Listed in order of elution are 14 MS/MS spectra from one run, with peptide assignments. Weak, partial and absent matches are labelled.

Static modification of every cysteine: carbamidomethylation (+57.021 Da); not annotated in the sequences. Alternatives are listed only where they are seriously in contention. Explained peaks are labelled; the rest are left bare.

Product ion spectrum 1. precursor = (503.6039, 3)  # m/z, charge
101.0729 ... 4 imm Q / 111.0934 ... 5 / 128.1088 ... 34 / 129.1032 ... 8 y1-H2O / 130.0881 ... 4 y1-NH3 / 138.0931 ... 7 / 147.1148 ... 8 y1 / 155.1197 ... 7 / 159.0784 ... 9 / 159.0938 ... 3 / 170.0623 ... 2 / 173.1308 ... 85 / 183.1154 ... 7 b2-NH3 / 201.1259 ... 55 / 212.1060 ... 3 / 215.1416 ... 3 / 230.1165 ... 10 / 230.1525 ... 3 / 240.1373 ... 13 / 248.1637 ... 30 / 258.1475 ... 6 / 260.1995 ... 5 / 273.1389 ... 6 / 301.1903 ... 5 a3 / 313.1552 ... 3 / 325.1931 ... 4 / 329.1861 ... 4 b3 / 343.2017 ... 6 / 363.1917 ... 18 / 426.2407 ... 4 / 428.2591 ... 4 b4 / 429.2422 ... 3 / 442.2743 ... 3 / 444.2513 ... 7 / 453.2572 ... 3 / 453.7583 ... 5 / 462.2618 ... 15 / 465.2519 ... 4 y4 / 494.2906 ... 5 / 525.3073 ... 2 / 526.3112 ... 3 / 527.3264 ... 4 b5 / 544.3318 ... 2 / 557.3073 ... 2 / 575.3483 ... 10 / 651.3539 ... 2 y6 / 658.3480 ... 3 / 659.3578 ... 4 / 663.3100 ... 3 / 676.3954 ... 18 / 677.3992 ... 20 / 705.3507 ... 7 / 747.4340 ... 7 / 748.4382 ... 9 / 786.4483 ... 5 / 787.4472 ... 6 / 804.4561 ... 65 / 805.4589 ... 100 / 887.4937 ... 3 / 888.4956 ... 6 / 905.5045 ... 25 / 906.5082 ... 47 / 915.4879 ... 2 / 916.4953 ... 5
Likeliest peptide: KAEVVQSDSVFNGK selected as M+1
ID confidence: 0.60

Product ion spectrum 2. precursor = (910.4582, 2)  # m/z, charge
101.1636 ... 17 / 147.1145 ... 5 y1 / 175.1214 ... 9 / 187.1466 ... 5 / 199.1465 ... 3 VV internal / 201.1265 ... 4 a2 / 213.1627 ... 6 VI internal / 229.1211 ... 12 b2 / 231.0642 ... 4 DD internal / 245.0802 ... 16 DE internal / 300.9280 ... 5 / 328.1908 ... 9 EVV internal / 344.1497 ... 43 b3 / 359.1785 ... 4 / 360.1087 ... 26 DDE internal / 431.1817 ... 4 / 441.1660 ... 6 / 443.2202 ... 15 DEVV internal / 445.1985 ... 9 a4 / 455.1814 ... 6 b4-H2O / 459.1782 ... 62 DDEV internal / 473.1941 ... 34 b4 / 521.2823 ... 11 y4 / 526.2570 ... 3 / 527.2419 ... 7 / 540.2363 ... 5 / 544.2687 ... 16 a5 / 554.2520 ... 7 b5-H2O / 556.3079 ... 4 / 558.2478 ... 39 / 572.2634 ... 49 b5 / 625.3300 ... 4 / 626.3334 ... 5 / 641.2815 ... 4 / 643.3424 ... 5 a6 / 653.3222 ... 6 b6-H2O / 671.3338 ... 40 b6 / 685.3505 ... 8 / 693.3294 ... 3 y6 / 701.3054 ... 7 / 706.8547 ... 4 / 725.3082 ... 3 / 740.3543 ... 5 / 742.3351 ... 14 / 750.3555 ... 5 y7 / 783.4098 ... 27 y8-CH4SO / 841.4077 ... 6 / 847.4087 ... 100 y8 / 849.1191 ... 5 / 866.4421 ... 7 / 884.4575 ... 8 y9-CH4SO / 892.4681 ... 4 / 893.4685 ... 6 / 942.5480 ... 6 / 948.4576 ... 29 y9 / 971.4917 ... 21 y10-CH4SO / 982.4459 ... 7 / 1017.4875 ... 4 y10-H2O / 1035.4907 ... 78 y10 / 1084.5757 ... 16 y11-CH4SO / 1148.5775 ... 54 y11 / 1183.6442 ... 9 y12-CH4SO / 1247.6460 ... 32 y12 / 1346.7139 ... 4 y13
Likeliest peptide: IDDEVVISTPGGDM[+15.9949]QVK selected as M+1
ID confidence: 0.99
PTMs: oxidation on M14
Molecular formula: C76H127N19O30S
Calculated monoisotopic mass: 1817.8717 Da
Intensity explained: 79%
Bond coverage: 12 of 16
Taxon: Carnobacterium divergens

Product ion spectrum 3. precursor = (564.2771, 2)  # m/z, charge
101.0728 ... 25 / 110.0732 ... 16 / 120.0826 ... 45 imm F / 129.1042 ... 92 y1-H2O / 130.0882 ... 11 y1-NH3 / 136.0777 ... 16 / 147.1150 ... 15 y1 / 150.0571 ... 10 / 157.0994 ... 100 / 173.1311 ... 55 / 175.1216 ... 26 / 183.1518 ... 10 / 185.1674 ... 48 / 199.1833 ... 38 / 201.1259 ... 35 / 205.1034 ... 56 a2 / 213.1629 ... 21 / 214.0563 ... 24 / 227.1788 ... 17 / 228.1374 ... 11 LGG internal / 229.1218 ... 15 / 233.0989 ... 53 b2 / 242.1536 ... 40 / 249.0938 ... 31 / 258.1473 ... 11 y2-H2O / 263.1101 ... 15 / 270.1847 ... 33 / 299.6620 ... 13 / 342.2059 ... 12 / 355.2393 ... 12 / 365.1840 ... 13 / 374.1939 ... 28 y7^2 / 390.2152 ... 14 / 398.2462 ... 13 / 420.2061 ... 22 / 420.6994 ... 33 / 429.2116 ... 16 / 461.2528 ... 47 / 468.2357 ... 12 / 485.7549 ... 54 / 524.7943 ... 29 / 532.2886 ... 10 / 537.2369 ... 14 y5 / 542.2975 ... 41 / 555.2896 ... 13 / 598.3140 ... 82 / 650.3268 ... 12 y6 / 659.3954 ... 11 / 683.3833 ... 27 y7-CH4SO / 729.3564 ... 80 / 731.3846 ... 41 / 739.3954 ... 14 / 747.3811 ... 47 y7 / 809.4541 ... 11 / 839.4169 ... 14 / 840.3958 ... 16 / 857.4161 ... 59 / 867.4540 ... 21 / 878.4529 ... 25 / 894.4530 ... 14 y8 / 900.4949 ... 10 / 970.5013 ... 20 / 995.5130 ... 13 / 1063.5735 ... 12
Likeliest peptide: TMFPLGGM[+15.9949]EK selected as M+1
ID confidence: 0.90
PTMs: oxidation on M8
Molecular formula: C49H79N11O15S2
Calculated monoisotopic mass: 1125.5199 Da
Intensity explained: 24%
Bond coverage: 5 of 9

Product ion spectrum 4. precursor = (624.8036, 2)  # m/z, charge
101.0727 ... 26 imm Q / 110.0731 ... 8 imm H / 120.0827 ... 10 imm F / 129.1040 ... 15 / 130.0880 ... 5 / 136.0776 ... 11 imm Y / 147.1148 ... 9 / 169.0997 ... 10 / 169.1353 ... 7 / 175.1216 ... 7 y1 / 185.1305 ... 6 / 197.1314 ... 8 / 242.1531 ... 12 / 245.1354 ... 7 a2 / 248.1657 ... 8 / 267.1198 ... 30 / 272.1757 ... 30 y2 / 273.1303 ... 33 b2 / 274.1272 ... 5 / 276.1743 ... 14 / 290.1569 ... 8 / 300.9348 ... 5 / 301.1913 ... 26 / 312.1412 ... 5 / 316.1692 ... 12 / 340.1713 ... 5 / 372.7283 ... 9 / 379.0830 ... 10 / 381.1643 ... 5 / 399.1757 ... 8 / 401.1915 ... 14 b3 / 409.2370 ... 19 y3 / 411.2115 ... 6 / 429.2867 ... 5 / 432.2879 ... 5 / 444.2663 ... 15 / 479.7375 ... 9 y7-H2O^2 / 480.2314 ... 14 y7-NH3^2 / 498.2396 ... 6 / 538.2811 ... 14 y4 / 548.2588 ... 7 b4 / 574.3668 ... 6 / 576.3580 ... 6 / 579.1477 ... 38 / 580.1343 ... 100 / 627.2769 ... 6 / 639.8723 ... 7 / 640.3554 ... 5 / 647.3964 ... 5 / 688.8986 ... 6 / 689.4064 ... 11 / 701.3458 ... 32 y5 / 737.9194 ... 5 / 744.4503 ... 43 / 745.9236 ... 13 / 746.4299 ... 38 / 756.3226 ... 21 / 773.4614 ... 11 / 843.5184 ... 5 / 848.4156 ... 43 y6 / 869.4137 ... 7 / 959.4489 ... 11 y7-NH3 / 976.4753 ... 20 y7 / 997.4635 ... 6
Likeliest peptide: [+27.9949]-MIQFYEHPR
ID confidence: 0.80

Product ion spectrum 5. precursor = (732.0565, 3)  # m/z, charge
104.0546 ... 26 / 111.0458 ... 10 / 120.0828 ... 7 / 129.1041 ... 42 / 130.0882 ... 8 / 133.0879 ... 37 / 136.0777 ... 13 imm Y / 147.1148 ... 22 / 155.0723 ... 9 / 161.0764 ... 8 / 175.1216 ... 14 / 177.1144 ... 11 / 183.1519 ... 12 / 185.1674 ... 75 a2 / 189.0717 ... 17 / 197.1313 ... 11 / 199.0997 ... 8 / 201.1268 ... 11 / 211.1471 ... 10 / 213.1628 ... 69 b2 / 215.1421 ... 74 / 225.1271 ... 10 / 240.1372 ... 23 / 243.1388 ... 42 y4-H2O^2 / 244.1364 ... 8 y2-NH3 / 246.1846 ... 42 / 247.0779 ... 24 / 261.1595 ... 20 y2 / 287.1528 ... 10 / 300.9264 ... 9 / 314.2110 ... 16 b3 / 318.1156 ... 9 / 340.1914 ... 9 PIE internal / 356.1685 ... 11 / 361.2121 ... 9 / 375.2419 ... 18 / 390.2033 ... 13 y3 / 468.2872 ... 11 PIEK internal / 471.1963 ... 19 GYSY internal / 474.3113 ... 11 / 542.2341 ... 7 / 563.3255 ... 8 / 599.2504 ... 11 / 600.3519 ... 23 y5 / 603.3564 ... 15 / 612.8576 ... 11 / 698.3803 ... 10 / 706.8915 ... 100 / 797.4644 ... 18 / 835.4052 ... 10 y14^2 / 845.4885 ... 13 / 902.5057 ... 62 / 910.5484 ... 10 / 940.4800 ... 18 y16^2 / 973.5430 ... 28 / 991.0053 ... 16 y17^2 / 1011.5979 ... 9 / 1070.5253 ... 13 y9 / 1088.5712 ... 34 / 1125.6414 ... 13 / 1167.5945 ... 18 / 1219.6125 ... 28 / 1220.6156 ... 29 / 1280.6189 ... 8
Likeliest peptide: IVTPLGYEHLGYSYPIEKN selected as M+1
ID confidence: 0.90
PTMs: none
Molecular formula: C103H153N23O30
Calculated monoisotopic mass: 2192.1154 Da
Intensity explained: 28%
Bond coverage: 7 of 18
Taxon: Carnobacterium divergens

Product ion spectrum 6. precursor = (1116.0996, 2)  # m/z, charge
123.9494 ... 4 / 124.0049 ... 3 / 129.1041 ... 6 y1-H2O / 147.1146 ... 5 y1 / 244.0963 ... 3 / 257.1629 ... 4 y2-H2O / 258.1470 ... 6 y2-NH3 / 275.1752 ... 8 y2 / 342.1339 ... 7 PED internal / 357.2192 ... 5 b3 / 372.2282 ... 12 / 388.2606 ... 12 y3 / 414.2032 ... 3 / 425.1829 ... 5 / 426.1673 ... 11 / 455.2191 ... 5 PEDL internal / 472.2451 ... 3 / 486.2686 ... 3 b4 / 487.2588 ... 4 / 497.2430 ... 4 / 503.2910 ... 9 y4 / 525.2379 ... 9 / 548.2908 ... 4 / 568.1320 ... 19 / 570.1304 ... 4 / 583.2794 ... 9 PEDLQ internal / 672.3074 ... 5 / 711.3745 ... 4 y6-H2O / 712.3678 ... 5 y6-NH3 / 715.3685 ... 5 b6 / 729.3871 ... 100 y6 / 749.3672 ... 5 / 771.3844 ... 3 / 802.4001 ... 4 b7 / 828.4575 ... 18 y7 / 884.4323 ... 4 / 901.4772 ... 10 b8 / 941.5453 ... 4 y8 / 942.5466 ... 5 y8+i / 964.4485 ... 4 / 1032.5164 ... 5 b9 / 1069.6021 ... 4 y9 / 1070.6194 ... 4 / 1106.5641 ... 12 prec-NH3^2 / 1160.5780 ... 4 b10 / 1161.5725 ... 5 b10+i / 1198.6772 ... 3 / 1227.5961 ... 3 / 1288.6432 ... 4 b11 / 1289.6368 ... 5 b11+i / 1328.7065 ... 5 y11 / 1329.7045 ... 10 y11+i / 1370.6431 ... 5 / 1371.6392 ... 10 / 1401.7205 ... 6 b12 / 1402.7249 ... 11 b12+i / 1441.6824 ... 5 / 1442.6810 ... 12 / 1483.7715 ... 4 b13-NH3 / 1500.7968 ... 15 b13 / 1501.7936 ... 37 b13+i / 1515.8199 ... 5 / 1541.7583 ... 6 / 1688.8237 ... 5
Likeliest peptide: KLDETQSVMQQIVPEDLQK selected as M+2
ID confidence: 0.99
PTMs: none
Molecular formula: C95H161N25O34S
Calculated monoisotopic mass: 2228.1358 Da
Intensity explained: 68%
Bond coverage: 14 of 18
Taxon: Carnobacterium divergens

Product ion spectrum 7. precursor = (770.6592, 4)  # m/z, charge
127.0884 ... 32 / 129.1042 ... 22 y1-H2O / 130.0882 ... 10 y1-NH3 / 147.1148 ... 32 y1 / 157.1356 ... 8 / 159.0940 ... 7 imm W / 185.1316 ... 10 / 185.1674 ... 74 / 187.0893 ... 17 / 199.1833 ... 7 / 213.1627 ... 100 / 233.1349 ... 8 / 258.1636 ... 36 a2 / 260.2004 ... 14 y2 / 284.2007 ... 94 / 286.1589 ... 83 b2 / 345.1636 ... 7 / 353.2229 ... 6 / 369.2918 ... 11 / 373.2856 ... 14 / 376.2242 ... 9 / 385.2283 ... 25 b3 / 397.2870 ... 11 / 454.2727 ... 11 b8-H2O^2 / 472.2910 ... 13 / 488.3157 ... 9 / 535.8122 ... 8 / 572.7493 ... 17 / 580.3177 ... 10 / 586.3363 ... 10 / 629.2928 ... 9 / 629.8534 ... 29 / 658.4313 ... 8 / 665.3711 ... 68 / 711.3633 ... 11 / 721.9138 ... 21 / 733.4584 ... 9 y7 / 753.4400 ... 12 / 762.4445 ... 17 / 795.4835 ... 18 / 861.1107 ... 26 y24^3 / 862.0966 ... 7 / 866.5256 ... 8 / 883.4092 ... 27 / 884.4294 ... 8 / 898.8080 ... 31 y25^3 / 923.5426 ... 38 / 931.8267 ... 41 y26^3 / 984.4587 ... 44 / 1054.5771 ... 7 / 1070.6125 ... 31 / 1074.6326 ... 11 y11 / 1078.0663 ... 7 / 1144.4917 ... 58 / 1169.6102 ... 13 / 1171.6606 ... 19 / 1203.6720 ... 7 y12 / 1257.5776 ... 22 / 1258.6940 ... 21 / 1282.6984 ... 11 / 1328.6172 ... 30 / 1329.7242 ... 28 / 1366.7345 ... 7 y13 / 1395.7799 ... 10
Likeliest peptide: VWVIGVDRDQTEEGKYEGGNLTLASTLK selected as M+1
ID confidence: 0.50
Competing matches: VWVIGVDRDQ[+0.9840]TEEGKYEGGNLTLASTLK (0.40)
The 1 Da shift has two readings: isotope or deamidation.

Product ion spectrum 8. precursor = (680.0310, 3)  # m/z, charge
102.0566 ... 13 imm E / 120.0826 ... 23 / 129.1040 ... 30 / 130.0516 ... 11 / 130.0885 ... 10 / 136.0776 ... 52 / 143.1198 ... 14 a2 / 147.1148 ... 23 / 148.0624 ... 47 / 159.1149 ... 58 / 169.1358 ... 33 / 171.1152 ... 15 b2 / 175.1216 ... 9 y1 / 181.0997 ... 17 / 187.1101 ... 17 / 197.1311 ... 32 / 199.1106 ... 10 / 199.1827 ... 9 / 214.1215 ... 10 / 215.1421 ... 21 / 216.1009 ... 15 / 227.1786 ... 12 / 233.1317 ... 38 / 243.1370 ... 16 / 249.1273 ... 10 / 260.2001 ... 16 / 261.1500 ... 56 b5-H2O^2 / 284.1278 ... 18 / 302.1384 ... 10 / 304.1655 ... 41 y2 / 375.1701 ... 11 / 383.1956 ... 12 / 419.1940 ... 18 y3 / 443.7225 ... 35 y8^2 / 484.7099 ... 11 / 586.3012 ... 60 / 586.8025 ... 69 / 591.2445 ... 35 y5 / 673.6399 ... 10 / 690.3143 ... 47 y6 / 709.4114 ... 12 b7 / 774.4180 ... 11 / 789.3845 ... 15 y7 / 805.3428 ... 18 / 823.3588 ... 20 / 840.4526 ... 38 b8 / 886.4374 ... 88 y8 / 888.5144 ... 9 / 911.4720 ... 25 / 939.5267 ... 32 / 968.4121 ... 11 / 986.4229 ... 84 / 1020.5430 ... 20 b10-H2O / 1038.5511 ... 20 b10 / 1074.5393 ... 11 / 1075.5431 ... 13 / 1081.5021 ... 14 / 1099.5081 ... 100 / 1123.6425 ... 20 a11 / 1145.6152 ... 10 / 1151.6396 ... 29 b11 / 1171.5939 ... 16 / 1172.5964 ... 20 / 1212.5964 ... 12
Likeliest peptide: GIDRPGLMPTLPVVGN[+0.9840]DER selected as M+1
ID confidence: 0.90
PTMs: deamidation on N16
Molecular formula: C87H145N25O29S
Calculated monoisotopic mass: 2036.0361 Da
Intensity explained: 32%
Bond coverage: 11 of 18
Taxon: Carnobacterium divergens

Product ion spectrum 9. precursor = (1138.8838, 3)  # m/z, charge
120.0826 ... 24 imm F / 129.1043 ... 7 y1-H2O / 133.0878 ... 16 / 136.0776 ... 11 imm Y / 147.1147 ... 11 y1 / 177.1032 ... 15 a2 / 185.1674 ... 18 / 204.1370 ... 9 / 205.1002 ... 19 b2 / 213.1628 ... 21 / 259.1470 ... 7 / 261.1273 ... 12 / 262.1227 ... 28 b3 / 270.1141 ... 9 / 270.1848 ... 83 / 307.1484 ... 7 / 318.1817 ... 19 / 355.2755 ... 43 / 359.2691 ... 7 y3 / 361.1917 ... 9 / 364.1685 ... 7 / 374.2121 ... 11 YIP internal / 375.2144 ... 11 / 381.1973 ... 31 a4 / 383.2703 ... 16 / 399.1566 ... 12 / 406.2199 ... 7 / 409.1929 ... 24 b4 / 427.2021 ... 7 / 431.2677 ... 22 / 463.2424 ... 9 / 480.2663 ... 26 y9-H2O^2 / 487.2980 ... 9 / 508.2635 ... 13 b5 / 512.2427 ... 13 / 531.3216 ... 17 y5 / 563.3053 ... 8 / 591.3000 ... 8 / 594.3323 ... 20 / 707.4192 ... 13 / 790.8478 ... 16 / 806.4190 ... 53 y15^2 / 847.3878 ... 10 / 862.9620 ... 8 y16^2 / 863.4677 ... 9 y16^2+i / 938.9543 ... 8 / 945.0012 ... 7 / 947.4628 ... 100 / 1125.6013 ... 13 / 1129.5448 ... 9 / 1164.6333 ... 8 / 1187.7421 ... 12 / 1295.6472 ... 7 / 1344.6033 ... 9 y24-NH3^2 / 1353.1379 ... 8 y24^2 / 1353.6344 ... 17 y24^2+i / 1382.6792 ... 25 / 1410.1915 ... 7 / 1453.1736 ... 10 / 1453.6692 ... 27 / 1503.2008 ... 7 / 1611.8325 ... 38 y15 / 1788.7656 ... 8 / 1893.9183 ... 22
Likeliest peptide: GFGFVSIEDEDDDVYIPQGHTNFALDGDIVK selected as M+2
ID confidence: 0.90
PTMs: none
Molecular formula: C153H222N36O53
Calculated monoisotopic mass: 3411.5783 Da
Intensity explained: 35%
Bond coverage: 10 of 30
Taxon: Carnobacterium divergens

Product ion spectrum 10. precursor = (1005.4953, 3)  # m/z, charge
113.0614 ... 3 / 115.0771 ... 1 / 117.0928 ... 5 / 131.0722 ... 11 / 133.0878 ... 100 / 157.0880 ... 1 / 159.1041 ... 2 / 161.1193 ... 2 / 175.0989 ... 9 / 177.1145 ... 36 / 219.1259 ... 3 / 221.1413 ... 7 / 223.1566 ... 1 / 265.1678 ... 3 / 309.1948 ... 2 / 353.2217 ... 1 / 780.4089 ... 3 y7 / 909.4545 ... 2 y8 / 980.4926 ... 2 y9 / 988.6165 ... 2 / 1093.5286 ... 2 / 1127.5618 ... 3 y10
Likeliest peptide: GSISHSDVNNYANETLALFAEGFQTTAR selected as M+1
ID confidence: 0.50

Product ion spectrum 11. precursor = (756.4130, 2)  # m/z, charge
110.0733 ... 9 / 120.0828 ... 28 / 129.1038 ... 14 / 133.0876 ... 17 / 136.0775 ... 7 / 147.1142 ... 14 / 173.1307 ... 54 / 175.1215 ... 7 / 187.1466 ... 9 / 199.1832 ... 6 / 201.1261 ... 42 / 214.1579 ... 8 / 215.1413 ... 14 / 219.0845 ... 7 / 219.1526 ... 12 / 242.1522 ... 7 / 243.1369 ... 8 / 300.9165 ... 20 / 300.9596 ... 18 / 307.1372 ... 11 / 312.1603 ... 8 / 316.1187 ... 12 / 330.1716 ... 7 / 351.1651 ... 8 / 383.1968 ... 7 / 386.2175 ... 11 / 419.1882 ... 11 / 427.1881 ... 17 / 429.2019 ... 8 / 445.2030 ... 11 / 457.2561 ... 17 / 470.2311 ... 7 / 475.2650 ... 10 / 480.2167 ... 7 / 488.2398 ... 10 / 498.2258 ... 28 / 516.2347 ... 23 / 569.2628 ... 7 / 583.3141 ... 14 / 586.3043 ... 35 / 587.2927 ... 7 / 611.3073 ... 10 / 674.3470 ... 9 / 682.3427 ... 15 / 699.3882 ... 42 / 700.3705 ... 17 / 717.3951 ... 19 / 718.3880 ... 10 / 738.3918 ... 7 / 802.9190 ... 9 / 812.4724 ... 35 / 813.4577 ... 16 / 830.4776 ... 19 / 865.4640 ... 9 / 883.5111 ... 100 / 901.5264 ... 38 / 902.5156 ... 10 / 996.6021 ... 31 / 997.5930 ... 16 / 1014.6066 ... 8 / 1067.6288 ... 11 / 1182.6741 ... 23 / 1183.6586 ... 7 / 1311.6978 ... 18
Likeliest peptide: none found

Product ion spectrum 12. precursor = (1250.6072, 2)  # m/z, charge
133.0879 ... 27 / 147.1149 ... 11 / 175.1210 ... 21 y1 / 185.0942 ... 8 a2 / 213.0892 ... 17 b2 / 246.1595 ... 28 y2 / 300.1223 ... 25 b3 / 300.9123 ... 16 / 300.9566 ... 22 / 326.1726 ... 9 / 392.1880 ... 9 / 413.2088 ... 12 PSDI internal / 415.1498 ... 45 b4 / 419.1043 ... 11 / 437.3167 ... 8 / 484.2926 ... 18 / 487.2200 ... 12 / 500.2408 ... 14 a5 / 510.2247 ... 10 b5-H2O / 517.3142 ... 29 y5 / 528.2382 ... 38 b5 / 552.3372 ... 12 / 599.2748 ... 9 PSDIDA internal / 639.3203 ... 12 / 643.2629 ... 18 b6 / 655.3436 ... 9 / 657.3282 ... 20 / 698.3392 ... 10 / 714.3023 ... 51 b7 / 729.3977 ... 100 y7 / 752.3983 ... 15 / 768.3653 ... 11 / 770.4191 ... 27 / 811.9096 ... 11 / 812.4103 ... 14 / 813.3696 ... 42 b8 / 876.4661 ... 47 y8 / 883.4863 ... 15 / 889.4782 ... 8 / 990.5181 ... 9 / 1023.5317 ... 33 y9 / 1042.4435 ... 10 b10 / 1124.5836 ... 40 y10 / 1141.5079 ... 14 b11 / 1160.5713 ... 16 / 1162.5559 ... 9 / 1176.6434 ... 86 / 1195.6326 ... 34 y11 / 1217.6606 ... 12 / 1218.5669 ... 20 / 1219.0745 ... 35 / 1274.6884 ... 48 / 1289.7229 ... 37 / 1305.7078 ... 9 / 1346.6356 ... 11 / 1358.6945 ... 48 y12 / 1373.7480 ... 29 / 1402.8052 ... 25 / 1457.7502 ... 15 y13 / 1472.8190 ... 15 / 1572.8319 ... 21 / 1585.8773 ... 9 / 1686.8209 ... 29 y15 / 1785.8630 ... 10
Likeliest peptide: DPSDIDAVNDVYATFFPDSAIAR selected as M+1
ID confidence: 0.99
PTMs: none
Molecular formula: C111H163N27O39
Calculated monoisotopic mass: 2498.1601 Da
Intensity explained: 51%
Bond coverage: 17 of 22
Taxon: Carnobacterium divergens

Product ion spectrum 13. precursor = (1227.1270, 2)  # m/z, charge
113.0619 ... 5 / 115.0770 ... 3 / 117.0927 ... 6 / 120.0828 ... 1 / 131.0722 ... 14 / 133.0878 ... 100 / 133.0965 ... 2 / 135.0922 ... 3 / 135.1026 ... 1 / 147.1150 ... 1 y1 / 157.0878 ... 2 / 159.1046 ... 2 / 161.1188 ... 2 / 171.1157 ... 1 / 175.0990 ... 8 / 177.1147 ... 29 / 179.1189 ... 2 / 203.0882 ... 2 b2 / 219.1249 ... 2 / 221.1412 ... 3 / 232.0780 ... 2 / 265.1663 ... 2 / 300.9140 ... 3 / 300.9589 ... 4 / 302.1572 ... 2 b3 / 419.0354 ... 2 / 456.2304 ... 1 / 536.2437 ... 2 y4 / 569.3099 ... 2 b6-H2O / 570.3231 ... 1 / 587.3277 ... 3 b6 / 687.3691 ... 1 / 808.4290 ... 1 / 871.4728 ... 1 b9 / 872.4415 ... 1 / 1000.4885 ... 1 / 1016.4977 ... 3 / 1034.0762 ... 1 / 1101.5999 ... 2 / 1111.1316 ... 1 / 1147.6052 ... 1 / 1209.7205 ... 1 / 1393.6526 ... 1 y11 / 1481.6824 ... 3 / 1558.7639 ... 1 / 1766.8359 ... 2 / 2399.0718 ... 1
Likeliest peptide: MAVLTAVNAVSDQLEMQIEMEK selected as M+3
ID confidence: 0.90
PTMs: none
Molecular formula: C103H176N26O36S3
Calculated monoisotopic mass: 2449.1903 Da
Intensity explained: 6%
Bond coverage: 7 of 21
Taxon: Carnobacterium divergens

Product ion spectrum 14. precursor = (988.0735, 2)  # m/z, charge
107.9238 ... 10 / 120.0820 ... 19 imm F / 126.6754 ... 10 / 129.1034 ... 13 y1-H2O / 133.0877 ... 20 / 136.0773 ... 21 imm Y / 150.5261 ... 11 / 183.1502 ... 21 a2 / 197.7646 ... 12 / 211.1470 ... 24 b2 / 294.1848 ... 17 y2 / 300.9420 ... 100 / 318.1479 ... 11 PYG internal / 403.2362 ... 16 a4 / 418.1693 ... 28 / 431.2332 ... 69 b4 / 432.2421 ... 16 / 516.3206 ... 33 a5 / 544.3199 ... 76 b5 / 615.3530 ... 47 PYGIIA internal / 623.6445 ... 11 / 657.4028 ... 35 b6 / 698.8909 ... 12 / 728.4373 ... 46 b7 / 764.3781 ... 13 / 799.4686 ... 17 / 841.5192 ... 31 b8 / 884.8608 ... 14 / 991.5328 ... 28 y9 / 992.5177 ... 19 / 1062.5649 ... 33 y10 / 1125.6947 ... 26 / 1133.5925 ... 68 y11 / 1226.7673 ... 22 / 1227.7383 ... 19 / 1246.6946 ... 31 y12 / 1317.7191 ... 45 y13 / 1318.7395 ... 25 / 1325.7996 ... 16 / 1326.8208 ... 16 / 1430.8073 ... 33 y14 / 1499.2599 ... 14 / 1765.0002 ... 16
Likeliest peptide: IPYGIIAIAAGEGVQNLFK selected as M+1
ID confidence: 0.99
PTMs: none
Molecular formula: C93H148N22O25
Calculated monoisotopic mass: 1973.0986 Da
Intensity explained: 62%
Bond coverage: 9 of 18
Taxon: Carnobacterium divergens

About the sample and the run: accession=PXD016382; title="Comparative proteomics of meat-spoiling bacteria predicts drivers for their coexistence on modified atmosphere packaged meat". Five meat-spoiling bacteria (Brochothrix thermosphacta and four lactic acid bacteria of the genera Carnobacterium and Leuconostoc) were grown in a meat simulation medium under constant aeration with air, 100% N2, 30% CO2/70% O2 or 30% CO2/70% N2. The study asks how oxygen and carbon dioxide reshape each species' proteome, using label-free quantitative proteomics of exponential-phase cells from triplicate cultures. Conditions of this sample: material: bacterial cells; medium: meat simulation medium; time: exponential growth phase. Cleaved with trypsin. Which instrument and fragmentation? Q Exactive HF-X and HCD.